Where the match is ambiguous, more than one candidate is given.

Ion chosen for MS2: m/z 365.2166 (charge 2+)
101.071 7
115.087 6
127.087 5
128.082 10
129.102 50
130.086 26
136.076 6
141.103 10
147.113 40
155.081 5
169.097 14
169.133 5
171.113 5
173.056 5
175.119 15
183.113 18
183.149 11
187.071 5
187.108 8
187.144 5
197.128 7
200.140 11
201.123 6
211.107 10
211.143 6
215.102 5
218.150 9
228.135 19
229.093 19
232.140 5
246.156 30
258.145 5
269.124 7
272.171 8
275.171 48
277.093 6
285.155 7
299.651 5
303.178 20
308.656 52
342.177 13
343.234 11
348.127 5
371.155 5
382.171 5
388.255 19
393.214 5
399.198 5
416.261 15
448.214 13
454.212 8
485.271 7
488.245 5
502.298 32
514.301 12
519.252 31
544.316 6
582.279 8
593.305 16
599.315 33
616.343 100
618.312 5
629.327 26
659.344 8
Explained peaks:
m/z 147.113: y1 +K
m/z 218.150: y2 +A
m/z 275.171: y3 +G
m/z 388.255: y4 +I
m/z 502.298: y5 +N
m/z 616.343: y6 +N
m/z 228.135: b2 +IN
m/z 342.177: b3 +N
m/z 129.102: y1-H2O
m/z 130.086: y1-NH3
m/z 201.123: y2-NH3
m/z 258.145: y3-NH3
m/z 485.271: y5-NH3
m/z 599.315: y6-NH3
m/z 211.107: b2-NH3
m/z 200.140: a2
m/z 171.113: int. IG
m/z 229.093: int. NN
m/z 285.155: int. NIG
m/z 399.198: int. NNIG
Possible identities:
1. INNIGAK (99%)
Mods: none
Formula: C31H56N10O10
Calculated monoisotopic mass: 728.4181 Da
Matched intensity: 49%
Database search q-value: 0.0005
Protein: Uncharacterized protein (AXG93_2269s1110, A0A176VIP7)
Location: 15-21
Organism: Marchantia polymorpha
Observed mass: 728.419 Da

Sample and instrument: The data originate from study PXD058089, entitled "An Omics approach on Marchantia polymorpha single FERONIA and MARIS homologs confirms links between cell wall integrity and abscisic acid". Sampled organism(s): Marchantia polymorpha. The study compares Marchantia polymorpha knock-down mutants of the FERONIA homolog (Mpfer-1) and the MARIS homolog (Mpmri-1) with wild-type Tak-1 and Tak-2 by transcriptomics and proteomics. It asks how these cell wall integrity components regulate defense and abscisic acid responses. Experimental condition: run type: fraction series; material: thallus with rhizoids; pooled conditions: Tak-1, Tak-2, Mpfer-1, Mpmri-1; extract: strong cation exchange fractionation; fraction: SCX fraction 5. The protease here was trypsin. Mass spectrometer Q Exactive Plus, fragmentation HCD.